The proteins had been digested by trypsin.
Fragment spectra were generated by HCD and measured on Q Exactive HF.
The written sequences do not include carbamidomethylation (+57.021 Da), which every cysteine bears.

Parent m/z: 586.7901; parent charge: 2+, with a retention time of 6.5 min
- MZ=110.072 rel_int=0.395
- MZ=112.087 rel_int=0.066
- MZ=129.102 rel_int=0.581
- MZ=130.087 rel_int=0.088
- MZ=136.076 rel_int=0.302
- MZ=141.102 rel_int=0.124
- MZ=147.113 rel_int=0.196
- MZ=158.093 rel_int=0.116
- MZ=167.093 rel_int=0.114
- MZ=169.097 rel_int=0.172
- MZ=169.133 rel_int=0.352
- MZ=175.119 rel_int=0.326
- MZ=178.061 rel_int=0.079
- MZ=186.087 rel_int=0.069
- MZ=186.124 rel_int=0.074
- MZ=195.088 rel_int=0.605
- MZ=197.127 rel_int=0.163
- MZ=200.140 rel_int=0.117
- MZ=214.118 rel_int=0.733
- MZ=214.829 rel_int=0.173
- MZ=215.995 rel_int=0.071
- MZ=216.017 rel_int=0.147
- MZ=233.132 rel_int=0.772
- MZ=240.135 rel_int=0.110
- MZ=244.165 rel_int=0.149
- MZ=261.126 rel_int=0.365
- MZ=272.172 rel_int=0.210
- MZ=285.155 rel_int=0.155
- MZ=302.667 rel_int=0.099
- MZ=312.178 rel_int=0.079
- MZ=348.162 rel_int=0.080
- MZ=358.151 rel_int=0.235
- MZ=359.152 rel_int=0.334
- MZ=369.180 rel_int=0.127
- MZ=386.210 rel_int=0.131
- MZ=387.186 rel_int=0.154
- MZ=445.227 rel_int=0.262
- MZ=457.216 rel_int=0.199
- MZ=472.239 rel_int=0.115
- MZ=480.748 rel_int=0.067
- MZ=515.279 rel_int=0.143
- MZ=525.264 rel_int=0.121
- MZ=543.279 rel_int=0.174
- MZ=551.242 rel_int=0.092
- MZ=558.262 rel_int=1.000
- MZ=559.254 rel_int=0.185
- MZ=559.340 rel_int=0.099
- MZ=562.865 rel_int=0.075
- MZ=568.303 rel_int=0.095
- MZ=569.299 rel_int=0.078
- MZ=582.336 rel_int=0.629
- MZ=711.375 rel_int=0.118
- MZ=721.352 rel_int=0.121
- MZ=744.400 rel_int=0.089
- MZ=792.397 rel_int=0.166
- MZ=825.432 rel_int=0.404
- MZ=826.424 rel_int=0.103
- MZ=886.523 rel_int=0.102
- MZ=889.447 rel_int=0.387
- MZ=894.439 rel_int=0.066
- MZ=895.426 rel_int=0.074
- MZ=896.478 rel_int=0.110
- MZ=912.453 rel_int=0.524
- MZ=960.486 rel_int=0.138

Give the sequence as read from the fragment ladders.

Precursor record: m/z 586.7901 | charge 2+ | neutral mass 1171.566 Da.

y series, reading in from the C-terminus, initial value water plus a proton (19.018):
y1 175.119: +156.101 = R
y2 272.172: +97.053 = P
y3 386.210: +114.038 = N
y5 582.336: +196.126 = possibly P + V
y6 711.375: +129.039 = E
y8 912.453: +201.078 = possibly N + S
Last y -> MH+ (whole peptide): 260.12 = possibly L/I + M(+15.99), or P + Y

Beginning at a proton (1.007), read the b ions from the N-terminus:
b2 261.126: +260.119 = possibly L/I + M(+15.99), or P + Y
b3 348.162: +87.036 = S

b 348.162 plus y 711.375 differs from the neutral mass plus two protons by 114.04 = N

That gives [260.119 Da]SNE[196.126 Da]NPR; these steps do not settle the rest.

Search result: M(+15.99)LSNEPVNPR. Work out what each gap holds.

Gap 260.119 -> M(+15.99)L (260.119)
Gap 196.126 -> PV (196.121)
The peptide's calculated mass is 1171.566 Da.

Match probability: 99%
Labelled peaks: R-17 immonium (112.087) | y1-17 (158.093) | y1 (175.119) | b2-64 (197.127) | a2 (233.132) | b2 (261.126) | y2 (272.172) | b3 (348.162) | y3 (386.210) | y5 (582.336) | y6 (711.375) | y8-18 (894.439) | y8-17 (895.426) | y8 (912.453)